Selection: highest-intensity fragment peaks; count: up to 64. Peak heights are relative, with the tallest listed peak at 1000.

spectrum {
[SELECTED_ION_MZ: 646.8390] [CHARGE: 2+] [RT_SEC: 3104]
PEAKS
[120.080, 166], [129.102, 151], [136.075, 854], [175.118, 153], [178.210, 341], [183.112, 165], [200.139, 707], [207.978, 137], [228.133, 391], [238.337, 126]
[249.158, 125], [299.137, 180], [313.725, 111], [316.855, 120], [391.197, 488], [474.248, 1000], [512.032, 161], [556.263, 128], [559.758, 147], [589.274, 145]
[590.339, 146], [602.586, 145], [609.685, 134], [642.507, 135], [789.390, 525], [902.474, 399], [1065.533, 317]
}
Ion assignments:
  175.118 y1 +R
  474.248 y4 +PAM
  589.274 y5 +D
  789.390 y7 +SL
  902.474 y8 +L
  1065.533 y9 +Y
  228.133 b2 +NL
  391.197 b3 +Y
  200.139 a2
  136.075 immonium Y
First choice: NLYLSLDPAMR (confident, 99%)
Theoretical neutral mass: 1291.6595 Da; Stretches of unproven order: N1-L2, S5-L6, P8-M10

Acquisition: Cleavage enzyme: trypsin. The instrument was Orbitrap Fusion Lumos, and the fragmentation method was HCD.